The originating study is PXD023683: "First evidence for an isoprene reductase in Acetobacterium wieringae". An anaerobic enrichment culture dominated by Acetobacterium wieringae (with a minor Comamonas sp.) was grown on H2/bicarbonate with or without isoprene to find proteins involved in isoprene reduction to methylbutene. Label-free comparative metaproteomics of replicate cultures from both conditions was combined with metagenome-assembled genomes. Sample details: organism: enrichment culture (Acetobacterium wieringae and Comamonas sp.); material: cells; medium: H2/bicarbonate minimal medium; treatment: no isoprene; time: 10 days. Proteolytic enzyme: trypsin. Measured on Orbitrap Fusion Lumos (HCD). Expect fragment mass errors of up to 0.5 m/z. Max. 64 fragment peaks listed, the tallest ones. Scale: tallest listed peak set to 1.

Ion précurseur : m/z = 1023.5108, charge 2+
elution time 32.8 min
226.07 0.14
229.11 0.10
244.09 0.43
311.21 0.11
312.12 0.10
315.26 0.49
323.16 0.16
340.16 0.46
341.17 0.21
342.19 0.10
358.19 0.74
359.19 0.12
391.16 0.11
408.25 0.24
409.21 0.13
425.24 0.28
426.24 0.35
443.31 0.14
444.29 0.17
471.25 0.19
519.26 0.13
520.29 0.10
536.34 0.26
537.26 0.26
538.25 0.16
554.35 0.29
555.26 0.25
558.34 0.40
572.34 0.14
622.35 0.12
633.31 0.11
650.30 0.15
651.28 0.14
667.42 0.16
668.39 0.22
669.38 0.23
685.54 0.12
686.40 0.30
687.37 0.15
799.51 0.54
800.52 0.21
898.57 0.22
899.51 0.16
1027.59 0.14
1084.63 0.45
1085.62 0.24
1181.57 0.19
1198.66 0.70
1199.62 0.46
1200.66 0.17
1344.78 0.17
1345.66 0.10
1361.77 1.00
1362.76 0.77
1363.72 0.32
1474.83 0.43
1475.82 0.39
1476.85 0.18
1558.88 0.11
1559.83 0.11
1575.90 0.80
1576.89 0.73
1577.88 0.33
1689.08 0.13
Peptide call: ENNITLYNGEVLQNEPAK
Certainty: 0.99
Modified residues: none; Molecular formula: C88H140N24O32; Precursor error: +0.2 ppm; Share of listed intensity explained: 74%; Bonds covered: 14 of 17; Measured neutral mass: 2045.007 Da
Fragment annotation:
226.07 b2-H2O
244.09 b2
315.26 y3
340.16 b3-H2O
358.19 b3
359.19 b3 13C
443.31 a4
444.29 y4
471.25 b4
554.35 b5-H2O
558.34 y5
572.34 b5
667.42 b6-H2O
668.39 b6-NH3 or y6-H2O
669.38 y6-NH3
685.54 b6
686.40 y6
687.37 y6 13C
799.51 y7
800.52 y7 13C
898.57 y8
899.51 y8 13C
1027.59 y9
1084.63 y10
1085.62 y10 13C
1181.57 y11-NH3
1198.66 y11
1199.62 y11 13C
1344.78 y12-NH3
1345.66 y12-NH3 13C
1361.77 y12
1362.76 y12 13C
1474.83 y13
1475.82 y13 13C
1558.88 y14-NH3
1559.83 y14-NH3 13C
1575.90 y14
1576.89 y14 13C
1689.08 y15